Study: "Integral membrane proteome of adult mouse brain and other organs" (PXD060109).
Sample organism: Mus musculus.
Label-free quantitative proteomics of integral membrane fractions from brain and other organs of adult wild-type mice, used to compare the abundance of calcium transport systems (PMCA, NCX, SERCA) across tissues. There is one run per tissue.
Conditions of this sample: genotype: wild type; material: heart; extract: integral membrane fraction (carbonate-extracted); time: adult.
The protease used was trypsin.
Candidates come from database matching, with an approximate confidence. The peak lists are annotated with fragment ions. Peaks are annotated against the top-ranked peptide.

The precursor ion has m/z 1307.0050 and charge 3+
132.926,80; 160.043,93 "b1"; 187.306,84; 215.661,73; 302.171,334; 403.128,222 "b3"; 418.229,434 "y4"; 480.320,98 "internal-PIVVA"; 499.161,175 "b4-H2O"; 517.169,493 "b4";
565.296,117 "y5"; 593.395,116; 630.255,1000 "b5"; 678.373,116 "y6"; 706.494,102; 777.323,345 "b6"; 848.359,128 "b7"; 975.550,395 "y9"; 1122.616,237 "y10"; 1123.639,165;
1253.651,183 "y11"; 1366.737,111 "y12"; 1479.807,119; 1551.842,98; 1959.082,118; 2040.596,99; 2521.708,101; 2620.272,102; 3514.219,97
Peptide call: [+27.9949]-MNENLFASFITPTMMGFPIVVAIIMFPSILFPSSK
Estimated probability: 40%
Precursor neutral mass: 3917.993 Da